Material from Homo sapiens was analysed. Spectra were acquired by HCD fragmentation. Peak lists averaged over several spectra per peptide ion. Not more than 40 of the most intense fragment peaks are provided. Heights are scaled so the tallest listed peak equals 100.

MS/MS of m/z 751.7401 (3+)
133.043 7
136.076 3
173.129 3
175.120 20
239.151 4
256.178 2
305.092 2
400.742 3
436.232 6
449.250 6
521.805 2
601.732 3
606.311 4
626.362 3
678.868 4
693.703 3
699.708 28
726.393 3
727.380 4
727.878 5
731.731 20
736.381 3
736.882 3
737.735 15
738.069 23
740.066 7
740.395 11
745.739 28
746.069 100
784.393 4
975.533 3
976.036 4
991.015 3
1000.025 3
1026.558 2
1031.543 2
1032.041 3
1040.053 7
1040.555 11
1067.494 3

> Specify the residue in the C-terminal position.
R, that is, arginine.

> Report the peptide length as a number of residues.
18 residues long.

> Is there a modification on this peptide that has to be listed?
None to report.

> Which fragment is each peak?
175.120 -> y1 +R, 400.742 -> y6++, 521.805 -> y8++ +LE, 678.868 -> y11++ +NAE, 736.381 -> y12++ +D, 256.178 -> b2 +VR, 626.362 -> b5 +QLE, 449.250 -> b7++ +RD, 606.311 -> b10++ +NAE, 727.380 -> b12++ +LE, 784.393 -> b13++ +N, 975.533 -> b16++ +LIR, 1040.053 -> b17++ +E, 991.015 -> y16-NH3++, 239.151 -> b2-NH3, 1031.543 -> b17-NH3++, 745.739 -> p-H2O+++, 746.069 -> p-NH3+++, 727.878 -> b12++ isotope, 736.882 -> y12++ isotope, 976.036 -> b16++ isotope, 1032.041 -> b17-NH3++ isotope, 1040.555 -> b17++ isotope

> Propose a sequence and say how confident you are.
VRQLERDNAELENLIRER
Probability: 0.99

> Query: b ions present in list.
b2, b5, b7, b10, b12, b13, b16 and b17.